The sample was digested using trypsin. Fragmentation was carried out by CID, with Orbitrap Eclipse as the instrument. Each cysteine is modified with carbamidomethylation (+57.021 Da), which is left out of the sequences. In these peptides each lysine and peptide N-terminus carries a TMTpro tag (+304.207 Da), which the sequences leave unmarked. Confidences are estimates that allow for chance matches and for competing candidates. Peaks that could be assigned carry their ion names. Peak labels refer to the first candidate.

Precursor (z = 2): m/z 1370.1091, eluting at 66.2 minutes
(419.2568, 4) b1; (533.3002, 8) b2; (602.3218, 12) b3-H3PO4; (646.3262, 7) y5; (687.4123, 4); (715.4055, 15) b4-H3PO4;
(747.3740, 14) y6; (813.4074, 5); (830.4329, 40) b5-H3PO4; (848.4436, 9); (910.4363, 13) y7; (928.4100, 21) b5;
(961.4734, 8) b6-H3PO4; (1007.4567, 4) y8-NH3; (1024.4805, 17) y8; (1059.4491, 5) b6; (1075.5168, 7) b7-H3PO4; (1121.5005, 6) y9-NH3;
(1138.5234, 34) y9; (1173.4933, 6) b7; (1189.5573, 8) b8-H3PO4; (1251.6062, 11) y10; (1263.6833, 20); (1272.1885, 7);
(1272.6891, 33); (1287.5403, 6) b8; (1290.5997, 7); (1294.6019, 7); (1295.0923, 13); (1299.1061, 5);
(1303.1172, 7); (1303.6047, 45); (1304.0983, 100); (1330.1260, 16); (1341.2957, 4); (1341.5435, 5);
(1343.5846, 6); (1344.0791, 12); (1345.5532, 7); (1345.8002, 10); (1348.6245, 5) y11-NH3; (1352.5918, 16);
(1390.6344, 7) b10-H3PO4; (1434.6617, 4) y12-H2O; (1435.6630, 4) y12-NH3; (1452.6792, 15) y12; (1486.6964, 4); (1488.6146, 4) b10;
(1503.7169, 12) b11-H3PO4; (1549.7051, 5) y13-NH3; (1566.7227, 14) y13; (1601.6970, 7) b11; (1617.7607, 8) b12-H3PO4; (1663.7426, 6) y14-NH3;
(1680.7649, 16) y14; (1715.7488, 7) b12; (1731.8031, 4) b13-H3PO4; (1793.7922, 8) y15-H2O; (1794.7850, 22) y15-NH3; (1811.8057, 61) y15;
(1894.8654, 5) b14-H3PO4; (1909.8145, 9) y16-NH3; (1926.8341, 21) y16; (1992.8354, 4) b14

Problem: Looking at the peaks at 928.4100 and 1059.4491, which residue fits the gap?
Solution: Difference 131.0391, in line with methionine (M) (residue mass 131.0405).

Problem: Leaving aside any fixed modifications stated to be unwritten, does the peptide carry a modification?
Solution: Reportable modification: yes; phosphorylation on S3.

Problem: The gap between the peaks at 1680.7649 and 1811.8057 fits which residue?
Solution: The gap equals 131.0408 and corresponds to methionine (M), which has a residue mass of 131.0405.

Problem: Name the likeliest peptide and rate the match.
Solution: NNS[+79.9663]IDMNNSNINNYTNQQTR 0.99

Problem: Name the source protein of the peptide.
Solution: Asparagine-rich protein (P04931), residues 66 to 85 (other genes whose proteins hold it: 1).

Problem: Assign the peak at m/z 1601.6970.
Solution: The m/z 1601.6970 peak is b11, meaning the first 11 residues (NNSIDMNNSNI), charge 1+.

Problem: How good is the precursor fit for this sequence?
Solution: Error in ppm: -0.1 (calculated m/z 1370.1093).